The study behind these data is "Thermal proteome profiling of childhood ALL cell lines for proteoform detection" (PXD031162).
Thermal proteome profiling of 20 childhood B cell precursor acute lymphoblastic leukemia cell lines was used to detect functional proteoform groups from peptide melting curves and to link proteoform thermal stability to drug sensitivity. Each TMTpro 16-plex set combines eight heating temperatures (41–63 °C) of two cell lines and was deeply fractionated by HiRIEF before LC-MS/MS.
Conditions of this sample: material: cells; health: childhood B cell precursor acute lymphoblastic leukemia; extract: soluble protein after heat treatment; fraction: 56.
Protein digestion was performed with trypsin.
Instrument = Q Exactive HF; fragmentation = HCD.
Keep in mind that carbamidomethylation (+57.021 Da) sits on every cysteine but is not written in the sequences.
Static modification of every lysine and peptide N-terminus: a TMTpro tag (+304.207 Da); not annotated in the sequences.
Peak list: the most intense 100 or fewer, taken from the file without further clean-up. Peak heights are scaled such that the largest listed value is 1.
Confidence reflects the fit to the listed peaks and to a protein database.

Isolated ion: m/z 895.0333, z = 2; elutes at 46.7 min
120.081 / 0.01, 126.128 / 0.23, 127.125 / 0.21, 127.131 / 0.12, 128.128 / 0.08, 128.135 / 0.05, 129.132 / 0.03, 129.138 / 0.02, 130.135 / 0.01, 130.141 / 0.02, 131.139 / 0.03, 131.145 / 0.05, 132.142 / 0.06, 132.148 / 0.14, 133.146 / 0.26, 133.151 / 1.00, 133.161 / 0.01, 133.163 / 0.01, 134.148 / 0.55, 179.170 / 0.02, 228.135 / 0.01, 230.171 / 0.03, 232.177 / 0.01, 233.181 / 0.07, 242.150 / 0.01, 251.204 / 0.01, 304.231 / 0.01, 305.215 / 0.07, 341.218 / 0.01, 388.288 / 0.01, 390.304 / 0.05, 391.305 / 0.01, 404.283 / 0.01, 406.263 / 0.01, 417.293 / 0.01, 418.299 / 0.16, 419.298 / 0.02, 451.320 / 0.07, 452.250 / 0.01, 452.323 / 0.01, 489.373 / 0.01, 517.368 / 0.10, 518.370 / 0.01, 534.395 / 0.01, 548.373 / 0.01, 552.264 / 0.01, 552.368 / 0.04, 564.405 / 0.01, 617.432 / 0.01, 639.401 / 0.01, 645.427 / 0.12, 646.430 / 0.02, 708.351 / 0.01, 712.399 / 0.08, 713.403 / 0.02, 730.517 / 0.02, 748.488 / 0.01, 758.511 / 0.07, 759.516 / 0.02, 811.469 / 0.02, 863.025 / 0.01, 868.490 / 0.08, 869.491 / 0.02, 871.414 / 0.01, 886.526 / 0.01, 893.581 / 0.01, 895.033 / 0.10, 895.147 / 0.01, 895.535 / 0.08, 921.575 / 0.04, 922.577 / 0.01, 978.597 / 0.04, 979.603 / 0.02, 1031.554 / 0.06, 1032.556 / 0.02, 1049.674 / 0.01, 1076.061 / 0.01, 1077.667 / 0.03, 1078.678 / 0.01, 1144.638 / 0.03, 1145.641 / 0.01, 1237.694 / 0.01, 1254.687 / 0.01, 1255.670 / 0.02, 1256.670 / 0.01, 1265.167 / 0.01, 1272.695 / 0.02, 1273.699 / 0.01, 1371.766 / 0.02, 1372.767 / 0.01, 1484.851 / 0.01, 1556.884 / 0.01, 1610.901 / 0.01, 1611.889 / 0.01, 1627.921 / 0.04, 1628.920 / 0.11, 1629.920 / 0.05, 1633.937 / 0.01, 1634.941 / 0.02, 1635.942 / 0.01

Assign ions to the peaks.
m/z 126.128: reporter ion
m/z 127.125: reporter ion
m/z 127.131: reporter ion
m/z 128.128: reporter ion
m/z 128.135: reporter ion
m/z 129.132: reporter ion
m/z 129.138: reporter ion
m/z 130.135: reporter ion
m/z 130.141: reporter ion
m/z 131.139: reporter ion
m/z 131.145: reporter ion
m/z 132.142: reporter ion
m/z 132.148: reporter ion
m/z 133.146: reporter ion
m/z 133.151: reporter ion
m/z 134.148: reporter ion
m/z 228.135: VQ internal
m/z 242.150: QL internal
m/z 305.215: tag ion
m/z 341.218: VQL internal
m/z 390.304: a1
m/z 391.305: a1 13C
m/z 418.299: b1
m/z 419.298: b1 13C
m/z 451.320: y1
m/z 452.323: y1 13C
m/z 489.373: a2
m/z 517.368: b2
m/z 518.370: b2 13C
m/z 552.368: y2
m/z 617.432: a3
m/z 645.427: b3
m/z 646.430: b3 13C
m/z 712.399: y3
m/z 713.403: y3 13C
m/z 730.517: a4
m/z 758.511: b4
m/z 759.516: b4 13C
m/z 811.469: y4
m/z 868.490: y5
m/z 869.491: y5 13C
m/z 886.526: prec-NH3++
m/z 893.581: a5
m/z 895.033: prec++
m/z 895.535: prec++ 13C
m/z 921.575: b5
m/z 922.577: b5 13C
m/z 978.597: b6
m/z 979.603: b6 13C
m/z 1031.554: y6
m/z 1032.556: y6 13C
m/z 1049.674: a7
m/z 1077.667: b7
m/z 1078.678: b7 13C
m/z 1144.638: y7
m/z 1145.641: y7 13C
m/z 1237.694: b8
m/z 1254.687: y8-H2O
m/z 1255.670: y8-NH3
m/z 1256.670: y8-NH3 13C
m/z 1272.695: y8
m/z 1273.699: y8 13C
m/z 1371.766: y9
m/z 1372.767: y9 13C

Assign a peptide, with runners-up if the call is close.
LVQLYGVCTK
Confidence: 99%